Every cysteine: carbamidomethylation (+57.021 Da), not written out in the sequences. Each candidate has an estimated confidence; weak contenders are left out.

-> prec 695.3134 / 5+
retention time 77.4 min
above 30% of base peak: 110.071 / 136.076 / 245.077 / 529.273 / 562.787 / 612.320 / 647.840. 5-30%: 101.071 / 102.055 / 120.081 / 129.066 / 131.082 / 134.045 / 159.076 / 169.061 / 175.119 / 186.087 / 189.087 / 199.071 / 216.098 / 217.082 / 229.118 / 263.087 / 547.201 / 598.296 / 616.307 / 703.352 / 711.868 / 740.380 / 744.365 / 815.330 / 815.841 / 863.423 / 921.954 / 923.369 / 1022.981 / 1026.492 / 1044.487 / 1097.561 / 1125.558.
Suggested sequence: RGVSESQASDSEGHSDFSEGQAVGAHRQSGAGQR selected as M+1
ID confidence: 40%
Could also be: RGVSESQ[Deamidated]ASDSEGHSDFSEGQAVGAHRQSGAGQR (confidence 10%)
Peaks accounted for (first sequence): y(1) 175.119; y(7) 703.352; y(11) 2+ 562.787; y(12) 2+ 612.320; y(13) 2+ 647.840; y(14) 2+ 711.868; y(15) 2+ 740.380; y(18) 2+ 921.954; y(20) 2+ 1022.981; b(5) 529.273; b(6) 616.307; b(7) 744.365; b(6)-H2O 598.296; internal GA 129.066; internal AS-CO 131.082; internal AS 159.076; internal GQ 186.087; internal SE-CO 189.087; internal SE-H2O 199.071; internal SQ 216.098; internal SE 217.082; imm Q 101.071; imm E 102.055; imm H 110.071; imm F 120.081

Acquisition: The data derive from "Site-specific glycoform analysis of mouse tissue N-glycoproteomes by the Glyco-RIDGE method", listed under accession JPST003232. The sample is from Mus musculus. Conditions of this sample: material: stomach. Cleavage enzyme: trypsin. The experiment used LTQ Orbitrap Velos as its mass spectrometer.